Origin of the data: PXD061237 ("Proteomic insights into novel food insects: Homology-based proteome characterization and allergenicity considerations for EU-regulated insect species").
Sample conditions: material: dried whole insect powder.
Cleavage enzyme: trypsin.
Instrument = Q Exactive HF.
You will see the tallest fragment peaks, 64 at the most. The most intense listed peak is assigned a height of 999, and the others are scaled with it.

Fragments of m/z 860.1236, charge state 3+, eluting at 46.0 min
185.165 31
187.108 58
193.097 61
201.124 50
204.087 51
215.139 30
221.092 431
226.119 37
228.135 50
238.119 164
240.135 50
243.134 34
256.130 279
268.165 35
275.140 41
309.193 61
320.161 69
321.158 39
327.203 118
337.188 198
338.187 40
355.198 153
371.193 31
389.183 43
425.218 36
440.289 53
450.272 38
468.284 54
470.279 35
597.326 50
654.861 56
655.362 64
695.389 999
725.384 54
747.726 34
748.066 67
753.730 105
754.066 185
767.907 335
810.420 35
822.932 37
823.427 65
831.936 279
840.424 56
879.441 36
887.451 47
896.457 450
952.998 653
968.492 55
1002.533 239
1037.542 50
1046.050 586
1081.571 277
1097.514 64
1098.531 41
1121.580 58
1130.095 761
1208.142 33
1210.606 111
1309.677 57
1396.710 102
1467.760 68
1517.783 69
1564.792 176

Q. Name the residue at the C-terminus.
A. That is arginine (R).

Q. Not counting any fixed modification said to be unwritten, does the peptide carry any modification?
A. The answer is no.

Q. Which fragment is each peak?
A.
338.187 → y2 +YR
695.389 → y5 +PLF
810.420 → y6 +D
654.861 → y10²⁺
767.907 → y12²⁺ +PE
831.936 → y13²⁺ +Q
896.457 → y14²⁺ +E
952.998 → y15²⁺ +L
1002.533 → y16²⁺ +V
1046.050 → y17²⁺ +S
1081.571 → y18²⁺ +A
1130.095 → y19²⁺ +P
753.730 → y19³⁺
1208.142 → y21²⁺ +GV
221.092 → b2 +YG
320.161 → b3 +V
321.158 → y2-NH3
1517.783 → y12-NH3
822.932 → y13-H2O²⁺
823.427 → y13-NH3²⁺
887.451 → y14-H2O²⁺
1037.542 → y17-NH3²⁺
1121.580 → y19-NH3²⁺
193.097 → a2
187.108 → int SV
215.139 → int LE-CO
226.119 → int QP
238.119 → int PAS-H2O
243.134 → int LE
256.130 → int PAS
268.165 → int VPA
355.198 → int VPAS
371.193 → int LEQ
468.284 → int PASVL
597.326 → int PASVLE
655.362 → y10²⁺+i
754.066 → y19³⁺+i

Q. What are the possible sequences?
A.
* YGVPASVLEQPETQLRDPLFYR | secure